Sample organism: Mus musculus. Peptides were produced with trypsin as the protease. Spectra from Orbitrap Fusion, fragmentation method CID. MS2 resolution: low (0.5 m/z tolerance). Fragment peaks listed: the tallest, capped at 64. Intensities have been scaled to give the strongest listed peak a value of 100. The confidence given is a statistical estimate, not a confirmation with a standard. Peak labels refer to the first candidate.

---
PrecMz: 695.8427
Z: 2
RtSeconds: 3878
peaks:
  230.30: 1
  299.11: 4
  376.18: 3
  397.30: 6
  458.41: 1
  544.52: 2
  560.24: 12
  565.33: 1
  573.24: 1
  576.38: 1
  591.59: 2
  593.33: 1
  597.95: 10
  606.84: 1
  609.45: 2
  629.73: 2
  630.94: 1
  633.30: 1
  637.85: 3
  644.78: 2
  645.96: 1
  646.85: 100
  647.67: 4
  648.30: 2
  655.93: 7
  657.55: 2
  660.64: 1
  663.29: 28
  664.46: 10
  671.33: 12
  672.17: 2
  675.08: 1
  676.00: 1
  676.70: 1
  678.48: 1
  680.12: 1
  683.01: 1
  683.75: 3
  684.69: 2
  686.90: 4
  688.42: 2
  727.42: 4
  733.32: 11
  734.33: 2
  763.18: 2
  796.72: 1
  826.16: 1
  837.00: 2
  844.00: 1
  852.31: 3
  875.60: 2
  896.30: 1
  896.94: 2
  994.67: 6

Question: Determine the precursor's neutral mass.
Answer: The calculation (m/z − 1.00728) × 2 returns 1389.671 Da.

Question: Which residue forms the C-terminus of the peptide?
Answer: K, lysine.

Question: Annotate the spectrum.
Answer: 376.18 is y1 | 397.30 is b1 | 560.24 is y3 | 646.85 is prec-H3PO4^2+ | 686.90 is prec-H2O^2+ | 727.42 is y4 | 733.32 is b5-H3PO4 | 734.33 is b5-H3PO4 13C | 994.67 is y7

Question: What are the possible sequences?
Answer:
1. (+229.16)-S(+79.97)PAVS(+79.97)PSK(+229.16) (confidence 0.98)